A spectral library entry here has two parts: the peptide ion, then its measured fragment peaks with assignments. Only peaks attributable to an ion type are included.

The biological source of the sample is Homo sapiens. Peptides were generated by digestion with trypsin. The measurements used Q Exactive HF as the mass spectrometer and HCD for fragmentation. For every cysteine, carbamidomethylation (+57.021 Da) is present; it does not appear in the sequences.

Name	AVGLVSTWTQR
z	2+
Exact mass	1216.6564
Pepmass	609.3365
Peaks
143.117=1.000 <a2>
158.092=0.046 <y1-NH3>
159.091=0.057 <W immonium>
171.112=0.521 <b2>
175.118=0.297 <y1>
213.158=0.054 <int. LV>
228.134=0.613 <b3>
230.113=0.070 <int. TQ>
270.180=0.099 <int. VGL>
286.151=0.089 <y2-NH3>
313.223=0.158 <a4>
341.218=0.140 <b4>
387.197=0.097 <y3-NH3>
404.224=0.087 <y3>
590.303=0.146 <y4>
691.349=0.197 <y5>
778.381=0.700 <y6>
877.450=0.534 <y7>
1029.552=0.055 <y9-H2O>
1047.554=0.493 <y9>
Confidence: near certain, 99%

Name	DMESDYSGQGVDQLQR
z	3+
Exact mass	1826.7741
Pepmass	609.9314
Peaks
129.102=0.737 <int. GV-CO>
136.075=0.804 <Y immonium>
145.061=0.096 <int. SG>
157.097=0.079 <int. GV>
158.092=0.102 <y1-NH3>
175.118=0.590 <y1>
186.087=0.133 <int. GQ>
203.066=0.078 <int. SD>
216.097=0.078 <int. DQ-CO>
219.079=1.000 <a2>
244.092=0.184 <int. DQ>
247.074=0.287 <b2>
251.102=0.162 <int. YS>
261.089=0.099 <int. ME>
286.151=0.137 <y2-NH3>
303.177=0.104 <y2>
348.120=0.078 <a3>
376.115=0.185 <b3>
416.261=0.183 <y3>
526.307=0.077 <y4-H2O>
527.291=0.086 <y4-NH3>
544.319=0.474 <y4>
642.313=0.070 <y5-NH3>
659.346=0.725 <y5>
758.413=0.122 <y6>
815.436=0.600 <y7>
1000.511=0.131 <y9>
1087.547=0.090 <y10>
Confidence: near certain, 99%

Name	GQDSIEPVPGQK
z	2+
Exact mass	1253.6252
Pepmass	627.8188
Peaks
129.102=0.345 <y1-H2O>
130.086=0.076 <y1-NH3>
147.112=0.095 <y1>
158.092=0.045 <a2>
169.060=0.129 <b2-NH3>
186.087=0.230 <b2>
258.144=0.067 <y2-NH3>
283.140=0.200 <int. PGQ>
284.088=0.050 <b3-NH3>
301.114=0.057 <b3>
326.170=0.039 <int. EPV>
332.192=0.100 <y3>
411.234=0.041 <y4-H2O>
412.219=0.061 <y4-NH3>
429.244=1.000 <y4>
625.365=0.157 <y6>
736.395=0.083 <y7-H2O>
Confidence: near certain, 99%